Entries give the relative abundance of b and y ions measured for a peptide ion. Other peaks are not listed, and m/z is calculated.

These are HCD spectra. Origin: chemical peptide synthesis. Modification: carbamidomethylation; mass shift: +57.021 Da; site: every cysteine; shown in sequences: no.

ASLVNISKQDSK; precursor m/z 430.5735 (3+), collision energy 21
147.113 41 y(1)
159.076 212 b(2)
234.145 158 y(2)
460.246 139 y(8)^2+
509.780 474 y(9)^2+
566.322 999 y(10)^2+
605.325 22 y(5)
609.838 738 y(11)^2+
692.357 52 y(6)
805.441 18 y(7)
919.484 50 y(8)

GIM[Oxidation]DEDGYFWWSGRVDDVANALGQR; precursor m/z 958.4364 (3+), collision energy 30
171.113 230 b(2)
175.119 100 y(1)
318.148 193 b(3)
360.199 50 y(3)
433.175 61 b(4)
473.283 39 y(4)
544.320 28 y(5)
562.218 23 b(5)
657.350 26 y(12)^2+
658.363 100 y(6)
677.245 17 b(6)
685.860 231 y(13)^2+
729.376 617 y(14)^2+
822.416 697 y(15)^2+
828.469 393 y(8)
915.456 717 y(16)^2+
943.496 229 y(9)
988.990 805 y(17)^2+
1058.522 96 y(10)
1070.522 227 y(18)^2+
1099.032 999 y(19)^2+
1156.546 696 y(20)^2+
1221.067 390 y(21)^2+
1278.581 619 y(22)^2+
1352.098 108 y(23)^2+

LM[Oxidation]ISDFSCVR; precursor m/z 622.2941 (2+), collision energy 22
175.119 40 y(1)
261.127 676 b(2)
274.187 18 y(2)
374.211 236 b(3)
434.218 38 y(3)
461.243 62 b(4)
492.234 26 y(8)^2+
521.250 112 y(4)
565.752 186 y(9)^2+
576.270 55 b(5)
668.318 137 y(5)
723.338 29 b(6)
783.345 175 y(6)
810.370 9 b(7)
870.377 573 y(7)
970.401 4 b(8)
983.461 999 y(8)
1069.469 14 b(9)
1130.497 20 y(9)